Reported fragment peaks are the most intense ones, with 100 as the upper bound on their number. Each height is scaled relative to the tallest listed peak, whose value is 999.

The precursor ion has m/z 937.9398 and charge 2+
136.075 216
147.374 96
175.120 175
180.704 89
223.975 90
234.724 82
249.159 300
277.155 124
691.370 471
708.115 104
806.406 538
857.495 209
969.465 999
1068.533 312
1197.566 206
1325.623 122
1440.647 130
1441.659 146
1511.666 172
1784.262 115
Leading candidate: IYSADQEVYN(+0.98)GSVTTAR
ID confidence: 99%
Other contenders: nothing close
Mods: deamidation on N10 | Chemical formula: C80H123N21O31 | Calculated mass: 1873.8694 Da | Precursor error: -2.3 ppm | Intensity explained: 83% | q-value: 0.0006 | Neutral mass: 1873.865 Da | Order not fixed by the main ion series: I1-Y2, S3-A4, G11-A16
Annotation:
136.075 → imm Y
175.120 → y1
249.159 → a2
277.155 → b2
691.370 → y7
806.406 → y8
969.465 → y9
1068.533 → y10
1197.566 → y11
1325.623 → y12
1440.647 → y13
1441.659 → y13+i
1511.666 → b14-NH3

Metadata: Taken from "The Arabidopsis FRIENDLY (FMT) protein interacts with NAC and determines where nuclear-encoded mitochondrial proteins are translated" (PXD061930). The sample under study is from Arabidopsis thaliana. The study asks which proteins are near the Arabidopsis FRIENDLY (FMT) protein during translation, using TurboID proximity labelling. Seedlings expressing Turbo-FMT or the Turbo-YFP control were labelled with biotin, with or without prior cycloheximide to block translation. Biotinylated proteins were purified and identified by LC-MS/MS. Sample conditions: material: seedlings; time: 8 days growth, 6 h biotin labelling; medium: liquid medium; extract: streptavidin-purified biotinylated proteins, on-bead trypsin digest. The digestion used trypsin. Tandem mass spectra were obtained on Q Exactive Plus.